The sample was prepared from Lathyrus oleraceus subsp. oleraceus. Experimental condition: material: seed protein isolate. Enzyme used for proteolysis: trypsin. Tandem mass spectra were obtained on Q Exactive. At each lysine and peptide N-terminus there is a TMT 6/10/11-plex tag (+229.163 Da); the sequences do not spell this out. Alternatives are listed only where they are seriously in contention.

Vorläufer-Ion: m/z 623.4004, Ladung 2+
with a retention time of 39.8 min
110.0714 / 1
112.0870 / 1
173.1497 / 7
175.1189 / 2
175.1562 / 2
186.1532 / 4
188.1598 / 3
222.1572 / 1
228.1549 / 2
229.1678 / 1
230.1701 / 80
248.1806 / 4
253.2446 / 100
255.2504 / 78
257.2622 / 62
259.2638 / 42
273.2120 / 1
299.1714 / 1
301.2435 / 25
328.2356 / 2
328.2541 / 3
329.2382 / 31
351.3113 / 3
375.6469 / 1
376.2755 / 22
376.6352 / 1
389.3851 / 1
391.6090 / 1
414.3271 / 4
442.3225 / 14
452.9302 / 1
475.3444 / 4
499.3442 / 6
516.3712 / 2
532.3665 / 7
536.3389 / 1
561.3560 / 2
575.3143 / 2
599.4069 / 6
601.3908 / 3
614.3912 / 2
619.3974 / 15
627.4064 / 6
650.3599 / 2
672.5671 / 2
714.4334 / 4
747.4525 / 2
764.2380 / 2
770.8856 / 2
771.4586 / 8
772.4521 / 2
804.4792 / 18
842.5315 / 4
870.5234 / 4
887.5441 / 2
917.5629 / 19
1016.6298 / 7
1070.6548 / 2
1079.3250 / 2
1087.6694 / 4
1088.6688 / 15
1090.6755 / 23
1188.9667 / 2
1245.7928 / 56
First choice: VLGQSGVK
Probability: 99%
Modifications: only the fixed ones
Chemical formula: C50[13C]8H102N12[15N]2O15
Share of listed intensity explained: 46%
Cleavages seen: 7 of 7
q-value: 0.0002
Source protein: EF-hand domain-containing protein (KIW84_058341, A0A9D5AP87)
Species: Pisum sativum
Peak identities: 230.1701 = intact tag | 299.1714 = LGQ internal | 301.2435 = a1 | 329.2382 = b1 | 376.2755 = y1 | 414.3271 = a2 | 442.3225 = b2 | 475.3444 = y2 | 499.3442 = b3 | 532.3665 = y3 | 599.4069 = a4 | 601.3908 = y4-H2O | 614.3912 = prec-H2O 2+ | 619.3974 = y4 | 627.4064 = b4 | 714.4334 = b5 | 747.4525 = y5 | 771.4586 = b6 | 804.4792 = y6 | 842.5315 = a7 | 870.5234 = b7 | 917.5629 = y7 | 1245.7928 = prec